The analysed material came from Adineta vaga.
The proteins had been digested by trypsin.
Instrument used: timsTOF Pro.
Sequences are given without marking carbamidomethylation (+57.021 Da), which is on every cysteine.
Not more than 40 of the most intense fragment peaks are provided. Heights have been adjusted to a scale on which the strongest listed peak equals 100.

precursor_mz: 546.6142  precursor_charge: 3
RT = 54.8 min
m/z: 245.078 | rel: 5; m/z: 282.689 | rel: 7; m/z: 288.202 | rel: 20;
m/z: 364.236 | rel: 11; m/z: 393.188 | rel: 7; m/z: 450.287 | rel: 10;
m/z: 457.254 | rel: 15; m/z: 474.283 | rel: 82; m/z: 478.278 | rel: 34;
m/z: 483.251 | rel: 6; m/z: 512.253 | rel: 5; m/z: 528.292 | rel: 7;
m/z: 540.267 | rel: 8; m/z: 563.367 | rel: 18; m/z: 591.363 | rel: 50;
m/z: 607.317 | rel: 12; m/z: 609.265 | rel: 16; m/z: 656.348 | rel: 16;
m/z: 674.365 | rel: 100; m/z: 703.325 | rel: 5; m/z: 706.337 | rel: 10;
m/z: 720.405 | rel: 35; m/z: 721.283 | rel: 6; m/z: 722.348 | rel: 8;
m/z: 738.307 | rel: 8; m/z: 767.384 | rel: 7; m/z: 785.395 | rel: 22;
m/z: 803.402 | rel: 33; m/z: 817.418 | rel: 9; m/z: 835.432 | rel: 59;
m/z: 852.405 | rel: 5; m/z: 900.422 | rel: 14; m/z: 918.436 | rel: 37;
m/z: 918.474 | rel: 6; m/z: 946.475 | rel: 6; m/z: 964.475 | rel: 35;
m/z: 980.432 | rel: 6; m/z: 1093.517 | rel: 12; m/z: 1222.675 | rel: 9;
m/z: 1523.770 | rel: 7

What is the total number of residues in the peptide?
It has 13 residues.

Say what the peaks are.
- 245.078: internal ED
- 288.202: y2+
- 364.236: b3+
- 457.254: y3-NH3+
- 474.283: y3+
- 478.278: b4+
- 528.292: y4-NH3+
- 563.367: a5+
- 591.363: b5+
- 656.348: y5-H2O+
- 674.365: y5+
- 706.337: y11++
- 720.405: b6+
- 785.395: y6-H2O+
- 803.402: y6+
- 817.418: b7-H2O+
- 835.432: b7+
- 900.422: y7-H2O+
- 918.436: y7+
- 964.475: b8+
- 1093.517: b9+

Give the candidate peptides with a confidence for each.
- LLHNIEDEEAWIR [very strong, 99%]